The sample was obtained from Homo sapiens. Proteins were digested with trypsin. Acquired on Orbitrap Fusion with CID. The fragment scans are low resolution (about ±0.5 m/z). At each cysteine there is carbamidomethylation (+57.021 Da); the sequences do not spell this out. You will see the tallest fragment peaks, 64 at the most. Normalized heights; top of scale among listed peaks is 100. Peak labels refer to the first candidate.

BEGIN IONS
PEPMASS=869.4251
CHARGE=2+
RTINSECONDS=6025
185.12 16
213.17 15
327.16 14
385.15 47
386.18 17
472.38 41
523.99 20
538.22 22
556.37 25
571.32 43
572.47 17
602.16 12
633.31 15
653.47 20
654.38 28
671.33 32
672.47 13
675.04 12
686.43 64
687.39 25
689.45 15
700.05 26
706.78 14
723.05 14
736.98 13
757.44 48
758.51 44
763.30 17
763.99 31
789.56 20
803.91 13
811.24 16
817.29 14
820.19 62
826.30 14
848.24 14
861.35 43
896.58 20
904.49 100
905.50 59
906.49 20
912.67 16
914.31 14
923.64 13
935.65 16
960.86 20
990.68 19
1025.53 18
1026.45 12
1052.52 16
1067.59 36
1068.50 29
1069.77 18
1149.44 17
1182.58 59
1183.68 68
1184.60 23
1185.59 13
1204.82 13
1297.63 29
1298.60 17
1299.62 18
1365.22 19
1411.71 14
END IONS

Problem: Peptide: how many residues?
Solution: 15 residues.

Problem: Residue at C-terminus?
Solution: Arginine (R).

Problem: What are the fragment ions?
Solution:
mz,ion
185.12,a2
213.17,b2
327.16,b3
385.15,y3
386.18,y3 M+1
472.38,y4
538.22,b5-H2O
556.37,b5
571.32,y5
572.47,y5 M+1
654.38,b6-NH3
671.33,b6
672.47,b6 M+1
686.43,y6
687.39,y6 M+1
757.44,y7
763.30,y13++
817.29,b7-NH3
820.19,y14++
861.35,parent-NH3++
904.49,y8
905.50,y8 M+1
1052.52,b9
1067.59,y9
1068.50,y9 M+1
1149.44,b10-H2O
1182.58,y10
1297.63,y11
1298.60,y11 M+1
1411.71,y12

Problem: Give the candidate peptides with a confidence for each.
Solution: VLNNDDYFADVSPLR
Confidence in the match: near certain, 99%

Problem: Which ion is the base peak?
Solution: m/z 904.49 = y8; the last 8 residues (FADVSPLR), charge 1+.

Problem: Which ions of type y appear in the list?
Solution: y3, y4, y5, y6, y7, y8, y9, y10, y11, y12, y13 and y14.